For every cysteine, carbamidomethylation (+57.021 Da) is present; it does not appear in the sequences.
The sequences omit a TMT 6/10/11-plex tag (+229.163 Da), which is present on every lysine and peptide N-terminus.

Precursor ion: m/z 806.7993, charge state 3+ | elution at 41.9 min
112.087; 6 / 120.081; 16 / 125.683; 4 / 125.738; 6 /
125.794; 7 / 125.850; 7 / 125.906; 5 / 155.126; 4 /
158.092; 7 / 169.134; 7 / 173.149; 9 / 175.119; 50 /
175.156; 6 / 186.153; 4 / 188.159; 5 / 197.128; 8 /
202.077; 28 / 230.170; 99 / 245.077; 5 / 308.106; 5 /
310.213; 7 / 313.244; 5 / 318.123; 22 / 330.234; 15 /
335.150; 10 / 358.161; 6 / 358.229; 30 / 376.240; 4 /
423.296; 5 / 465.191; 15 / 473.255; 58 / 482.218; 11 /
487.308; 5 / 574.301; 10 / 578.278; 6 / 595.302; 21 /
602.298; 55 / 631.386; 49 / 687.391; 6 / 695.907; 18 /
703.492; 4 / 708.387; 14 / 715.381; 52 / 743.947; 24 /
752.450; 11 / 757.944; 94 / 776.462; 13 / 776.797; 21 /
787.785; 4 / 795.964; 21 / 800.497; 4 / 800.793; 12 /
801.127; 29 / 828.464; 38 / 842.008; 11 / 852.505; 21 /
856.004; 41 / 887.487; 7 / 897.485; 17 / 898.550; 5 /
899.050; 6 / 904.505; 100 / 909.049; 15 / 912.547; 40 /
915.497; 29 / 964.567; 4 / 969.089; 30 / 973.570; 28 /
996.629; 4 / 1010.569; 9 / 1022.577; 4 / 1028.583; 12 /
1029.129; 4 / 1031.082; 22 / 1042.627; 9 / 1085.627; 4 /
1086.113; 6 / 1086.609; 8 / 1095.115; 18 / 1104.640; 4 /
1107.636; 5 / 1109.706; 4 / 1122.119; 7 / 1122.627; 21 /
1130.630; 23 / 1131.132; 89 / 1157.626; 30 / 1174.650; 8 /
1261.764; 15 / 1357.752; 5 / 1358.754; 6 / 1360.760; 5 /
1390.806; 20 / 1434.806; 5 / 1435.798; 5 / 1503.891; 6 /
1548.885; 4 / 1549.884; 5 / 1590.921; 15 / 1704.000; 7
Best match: QDEILSIEKPVIIFCR
Est. probability: 50%
Close rivals: QDEILSIEKPVILFCR - 50%
Neutral mass: 2417.376 Da
Ions assigned, assuming the first: 112.09 imm(R-NH3) | 120.08 imm(F) | 158.09 y_1-NH3 | 169.13 int(PV-CO) | 175.12 y_1 | 197.13 int(PV) | 230.17 cleaved tag | 245.08 int(DE) | 308.11 int(FC) | 310.21 int(PVI) | 318.12 y_2-NH3 | 330.23 a_1 | 335.15 y_2 | 358.16 int(DEI) | 358.23 b_1 | 423.30 int(PVII) | 465.19 y_3-NH3 | 473.26 b_2 | 482.22 y_3 | 487.31 int(EK) | 574.30 a_3 | 578.28 y_4-NH3 | 595.30 y_4 | 602.30 b_3 | 631.39 y_8(2+) | 687.39 y_9-NH3(2+) | 695.91 y_9(2+) | 708.39 y_5 | 715.38 b_4 | 752.45 y_10(2+) | 757.94 b_9(2+) | 795.96 y_11(2+) | 800.79 p-H2O(3+) | 801.13 p-NH3(3+) | 828.46 b_5 | 852.51 y_12(2+) | 856.00 b_11(2+) | 887.49 y_7-NH3 | 897.49 b_6-H2O | 904.51 y_7 | 909.05 y_13(2+) | 912.55 b_12(2+) | 915.50 b_6 | 964.57 y_14-H2O(2+) | 969.09 b_13(2+) | 973.57 y_14(2+) | 1010.57 b_7-H2O | 1022.58 y_15-NH3(2+) | 1028.58 b_7 | 1031.08 y_15(2+) | 1042.63 b_14(2+) | 1157.63 b_8 | 1261.76 y_8 | 1390.81 y_9 | 1503.89 y_10 | 1590.92 y_11 | 1704.00 y_12

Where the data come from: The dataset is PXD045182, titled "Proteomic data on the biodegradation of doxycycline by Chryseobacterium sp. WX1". Organism(s): Chryseobacterium sp. P567. The sample: strain: WX1; material: cells; time: 24 h; medium: doxycycline degradation medium. For digestion, trypsin was used. The peptide ions were fragmented by HCD; the mass spectrometer was Orbitrap Exploris 480.